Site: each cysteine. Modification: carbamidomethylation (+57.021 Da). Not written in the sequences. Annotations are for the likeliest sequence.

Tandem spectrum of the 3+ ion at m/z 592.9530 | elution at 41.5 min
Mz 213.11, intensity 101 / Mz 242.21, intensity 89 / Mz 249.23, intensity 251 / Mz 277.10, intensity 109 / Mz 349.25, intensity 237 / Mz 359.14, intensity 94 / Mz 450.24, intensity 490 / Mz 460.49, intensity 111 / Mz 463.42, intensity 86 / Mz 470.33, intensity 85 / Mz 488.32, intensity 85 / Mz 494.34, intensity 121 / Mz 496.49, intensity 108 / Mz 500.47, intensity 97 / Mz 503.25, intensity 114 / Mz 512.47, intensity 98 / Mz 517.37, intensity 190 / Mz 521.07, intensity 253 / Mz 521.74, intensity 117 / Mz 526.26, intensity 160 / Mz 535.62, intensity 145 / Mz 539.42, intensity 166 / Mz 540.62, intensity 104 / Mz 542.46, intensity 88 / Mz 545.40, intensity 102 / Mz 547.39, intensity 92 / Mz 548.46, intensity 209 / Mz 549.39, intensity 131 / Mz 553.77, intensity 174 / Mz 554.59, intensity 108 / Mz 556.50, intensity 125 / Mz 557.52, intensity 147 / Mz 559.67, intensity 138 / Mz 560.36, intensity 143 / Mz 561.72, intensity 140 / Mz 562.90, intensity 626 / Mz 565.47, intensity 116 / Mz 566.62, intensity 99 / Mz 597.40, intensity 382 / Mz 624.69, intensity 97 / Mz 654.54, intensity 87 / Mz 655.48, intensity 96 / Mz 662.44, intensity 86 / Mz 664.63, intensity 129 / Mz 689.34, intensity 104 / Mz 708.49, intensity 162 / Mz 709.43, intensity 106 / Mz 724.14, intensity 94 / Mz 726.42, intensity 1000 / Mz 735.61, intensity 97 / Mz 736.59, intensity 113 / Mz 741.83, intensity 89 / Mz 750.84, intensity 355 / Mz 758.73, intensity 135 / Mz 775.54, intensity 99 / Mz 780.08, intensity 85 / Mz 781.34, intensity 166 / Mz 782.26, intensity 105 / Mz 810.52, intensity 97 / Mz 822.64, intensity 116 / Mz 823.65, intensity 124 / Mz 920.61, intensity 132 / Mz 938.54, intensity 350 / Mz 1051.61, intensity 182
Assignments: 249.23 (a2), 349.25 (y2), 450.24 (y3), 526.26 (b9(2+)), 597.40 (y4), 664.63 (b11(2+)), 726.42 (y5), 750.84 (y12(2+)), 938.54 (b8), 1051.61 (b9)
Interpretation: LYSKTEDTIEFTCR[+14.0157], probability 0.90
Precursor error: -1.6 ppm
Explained intensity: 34%
Cleavages seen: 6 of 13
Precursor neutral mass: 1775.837 Da

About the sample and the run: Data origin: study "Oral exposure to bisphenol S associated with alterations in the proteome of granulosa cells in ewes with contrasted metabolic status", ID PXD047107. Material from Ovis aries was analysed. The sample: strain: Ile-de-France; material: granulosa cells from preovulatory follicles; fraction: gel band 1. Proteolysis: trypsin. Recorded on LTQ Orbitrap Velos. MS2 resolution: low (0.5 m/z tolerance).